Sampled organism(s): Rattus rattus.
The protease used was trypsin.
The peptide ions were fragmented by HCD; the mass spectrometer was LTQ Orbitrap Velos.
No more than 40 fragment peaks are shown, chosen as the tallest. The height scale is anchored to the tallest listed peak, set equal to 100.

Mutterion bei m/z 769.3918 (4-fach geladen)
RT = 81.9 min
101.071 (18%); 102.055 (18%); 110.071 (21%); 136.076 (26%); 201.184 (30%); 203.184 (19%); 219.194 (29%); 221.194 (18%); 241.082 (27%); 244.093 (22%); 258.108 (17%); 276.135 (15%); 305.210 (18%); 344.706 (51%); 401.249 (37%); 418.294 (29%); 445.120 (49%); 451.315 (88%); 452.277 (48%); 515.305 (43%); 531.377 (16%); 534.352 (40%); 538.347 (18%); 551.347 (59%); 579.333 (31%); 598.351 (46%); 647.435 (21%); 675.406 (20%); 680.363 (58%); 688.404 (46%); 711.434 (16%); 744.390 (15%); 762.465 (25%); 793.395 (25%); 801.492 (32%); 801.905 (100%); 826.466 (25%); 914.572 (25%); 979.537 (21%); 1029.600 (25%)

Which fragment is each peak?
451.315 is y1 +K[iTRAQ8plex], 598.351 is y2 +M[Oxidation], 711.434 is y3 +L, 826.466 is y4 +D, 452.277 is b1 +[iTRAQ8plex]-F, 551.347 is b2 +V, 688.404 is b3 +H, 344.706 is b3 2+, 801.492 is b4 +L, 401.249 is b4 2+, 914.572 is b5 +L, 1029.600 is b6 +D, 515.305 is b6 2+, 579.333 is b7 2+ +Q, 680.363 is b9 2+ +SD, 744.390 is b10 2+ +Q, 801.905 is b11 2+ +D, 534.352 is y2-CH4SO, 647.435 is y3-CH4SO, 762.465 is y4-CH4SO, 793.395 is b11-NH3 2+, 244.093 is internal DQ, 258.108 is internal QE, 276.135 is internal FQ, 101.071 is imm Q, 102.055 is imm E, 110.071 is imm H, 305.210 is cleaved tag

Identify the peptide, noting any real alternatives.
[iTRAQ8plex]-FVHLLDQSDQDFQEELDLM[Oxidation]K[iTRAQ8plex]
Est. probability: 99%

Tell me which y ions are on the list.
y1, y2, y3 and y4.

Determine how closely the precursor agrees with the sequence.
The error is -4.8 ppm relative to the theoretical m/z of 769.3955.

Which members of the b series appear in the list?
b1, b2, b3, b4, b5, b6, b7, b9, b10 and b11.